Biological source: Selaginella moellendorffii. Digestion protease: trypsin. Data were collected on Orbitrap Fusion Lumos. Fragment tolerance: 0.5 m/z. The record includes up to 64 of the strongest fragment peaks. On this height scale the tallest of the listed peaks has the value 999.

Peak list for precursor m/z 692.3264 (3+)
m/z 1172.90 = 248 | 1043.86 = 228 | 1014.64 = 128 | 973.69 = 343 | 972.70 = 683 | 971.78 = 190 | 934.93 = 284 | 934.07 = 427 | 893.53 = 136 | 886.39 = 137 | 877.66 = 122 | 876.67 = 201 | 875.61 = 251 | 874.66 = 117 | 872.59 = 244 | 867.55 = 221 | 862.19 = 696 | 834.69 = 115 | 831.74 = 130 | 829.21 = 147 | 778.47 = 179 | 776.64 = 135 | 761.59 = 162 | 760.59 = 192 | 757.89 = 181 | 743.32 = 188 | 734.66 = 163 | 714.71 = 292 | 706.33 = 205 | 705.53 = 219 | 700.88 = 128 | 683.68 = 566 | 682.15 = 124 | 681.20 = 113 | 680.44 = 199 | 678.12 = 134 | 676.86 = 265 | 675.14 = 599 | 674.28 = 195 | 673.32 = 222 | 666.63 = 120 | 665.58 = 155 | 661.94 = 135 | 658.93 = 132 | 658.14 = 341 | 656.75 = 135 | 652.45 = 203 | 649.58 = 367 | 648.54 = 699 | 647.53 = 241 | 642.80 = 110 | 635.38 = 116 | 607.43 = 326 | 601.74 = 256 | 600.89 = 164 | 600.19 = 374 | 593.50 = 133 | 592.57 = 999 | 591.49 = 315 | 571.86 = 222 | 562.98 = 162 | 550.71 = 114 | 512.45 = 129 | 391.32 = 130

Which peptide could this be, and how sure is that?
FQHESGTSPEVDLGSITDR (very high)

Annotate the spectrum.
391.32 -> y3, 550.71 -> b10^2+, 591.49 -> y5, 600.19 -> b11^2+, 648.54 -> y6, 649.58 -> y6 M+1, 658.14 -> b12^2+, 743.32 -> b14^2+ or y7-H2O, 893.53 -> b17^2+

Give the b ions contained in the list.
b10, b11, b12 and b17.

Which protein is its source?
CTLH domain-containing protein (SELMODRAFT_437992, D8QSL2), residues 51 to 69.

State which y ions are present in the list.
y3, y5 and y6.

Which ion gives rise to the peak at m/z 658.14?
The annotation at m/z 658.14 is b12^2+, which stands for the first 12 residues (FQHESGTSPEVD), charge 2+.